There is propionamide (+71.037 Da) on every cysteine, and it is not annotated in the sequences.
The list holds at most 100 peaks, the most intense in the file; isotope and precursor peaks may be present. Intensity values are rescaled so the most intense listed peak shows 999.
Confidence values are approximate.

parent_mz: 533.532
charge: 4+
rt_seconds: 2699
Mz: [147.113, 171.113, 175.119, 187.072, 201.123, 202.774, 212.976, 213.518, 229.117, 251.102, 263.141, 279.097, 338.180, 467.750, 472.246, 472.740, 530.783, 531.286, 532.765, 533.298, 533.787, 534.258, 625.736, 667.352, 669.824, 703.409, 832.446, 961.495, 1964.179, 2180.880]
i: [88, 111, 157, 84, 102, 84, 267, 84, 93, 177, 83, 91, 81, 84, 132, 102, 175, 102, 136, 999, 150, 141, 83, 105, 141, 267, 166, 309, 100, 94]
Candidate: IQHLSTIDYVEEGETIKR [0.90]
Mods: none
Formula: C93H151N25O32
Theoretical neutral mass: 2130.0957 Da
Bond coverage: 6 of 17
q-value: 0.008
Organism: Bos taurus
Measured neutral mass: 2130.099 Da
Order taken from the database: I1-I7, D8-Y9, G13-K17
Annotation: y1 175.119 | y6 703.409 | y7 832.446 | y8 961.495 | y9^2 530.783 | y11^2 669.824 | y8-H2O^2 472.246 | y8-NH3^2 472.740 | int. EG 187.072 | int. LS 201.123 | int. ID 229.117 | int. DY-CO 251.102 | int. DY 279.097 | int. HLS 338.180 | y9^2 iso1 531.286

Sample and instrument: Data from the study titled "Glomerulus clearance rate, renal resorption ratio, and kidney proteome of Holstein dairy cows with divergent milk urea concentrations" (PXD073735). The sample analysed here came from Bos taurus. Recorded for this sample: strain: German Holstein; material: kidney cortex and medulla; medium: total mixed ration, 15% crude protein. The protease used was trypsin. The experiment used Q Exactive HF as its mass spectrometer.